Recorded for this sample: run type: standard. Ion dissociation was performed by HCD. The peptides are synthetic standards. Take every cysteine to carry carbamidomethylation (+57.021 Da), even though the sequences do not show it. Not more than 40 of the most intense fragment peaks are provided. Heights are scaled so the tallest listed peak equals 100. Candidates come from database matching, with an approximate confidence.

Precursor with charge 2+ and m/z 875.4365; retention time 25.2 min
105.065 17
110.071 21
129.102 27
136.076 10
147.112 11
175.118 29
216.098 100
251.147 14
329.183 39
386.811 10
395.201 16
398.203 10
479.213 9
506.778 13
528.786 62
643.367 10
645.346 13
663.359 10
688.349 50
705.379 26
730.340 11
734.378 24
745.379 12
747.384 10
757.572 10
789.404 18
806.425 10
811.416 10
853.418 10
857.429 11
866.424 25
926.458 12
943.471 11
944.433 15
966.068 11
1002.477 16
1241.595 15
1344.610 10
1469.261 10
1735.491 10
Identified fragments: 175.118 -> y1, 395.201 -> y3, 705.379 -> y6, 806.425 -> y7, 943.471 -> y8, 528.786 -> y9^2, 216.098 -> b2, 329.183 -> b3, 944.433 -> b8, 688.349 -> y6-NH3, 789.404 -> y7-NH3, 926.458 -> y8-NH3, 1241.595 -> y11-NH3, 866.424 -> prec-H2O^2, 251.147 -> int LH, 479.213 -> int LYSD, 110.071 -> imm H, 136.076 -> imm Y
Peptide matches:
* SQLYSDLHTPGRYGR (confidence 99%)
PTMs: none; Precursor mass error: -0.6 ppm; Matched intensity: 64%; Observed mass: 1748.858 Da; Residues the ladder does not order: S1-Q2, Y4-D6, P10-R12, Y13-G14